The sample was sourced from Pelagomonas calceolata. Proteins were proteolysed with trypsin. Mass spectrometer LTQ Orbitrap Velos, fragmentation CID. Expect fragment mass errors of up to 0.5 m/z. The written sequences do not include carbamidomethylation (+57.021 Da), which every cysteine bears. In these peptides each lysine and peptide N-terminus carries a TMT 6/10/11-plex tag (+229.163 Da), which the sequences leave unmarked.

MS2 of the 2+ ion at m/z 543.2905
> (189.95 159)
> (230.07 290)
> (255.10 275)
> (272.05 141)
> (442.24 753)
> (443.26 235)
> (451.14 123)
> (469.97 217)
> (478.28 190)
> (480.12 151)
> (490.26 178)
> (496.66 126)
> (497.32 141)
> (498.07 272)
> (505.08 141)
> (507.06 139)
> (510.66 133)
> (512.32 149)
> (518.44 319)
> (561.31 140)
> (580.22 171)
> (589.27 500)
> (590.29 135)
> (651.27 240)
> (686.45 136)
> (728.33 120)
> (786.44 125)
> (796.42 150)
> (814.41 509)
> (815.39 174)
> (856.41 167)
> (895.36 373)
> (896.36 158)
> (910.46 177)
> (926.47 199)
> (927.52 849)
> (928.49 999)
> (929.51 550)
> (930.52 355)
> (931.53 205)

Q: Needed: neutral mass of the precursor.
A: It comes to 1084.566 Da, via (m/z − 1.00728) × 2.

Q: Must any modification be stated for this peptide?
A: No modification to report.

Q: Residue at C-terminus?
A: It is arginine (R).

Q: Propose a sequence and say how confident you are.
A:
- GACAPQPR: 99%

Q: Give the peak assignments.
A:
255.10,y(2)-NH3+
272.05,y(2)+
490.26,a(3)+
497.32,y(4)+
518.44,b(3)+
589.27,b(4)+
590.29,b(4)+ isotope
686.45,b(5)+
728.33,y(6)+
796.42,b(6)-H2O+
814.41,b(6)+
815.39,b(6)+ isotope

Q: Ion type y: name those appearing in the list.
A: y2, y4 and y6.

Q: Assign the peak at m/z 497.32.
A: The signal at m/z 497.32 is annotated y(4)+: the last 4 residues (PQPR), charge 1+.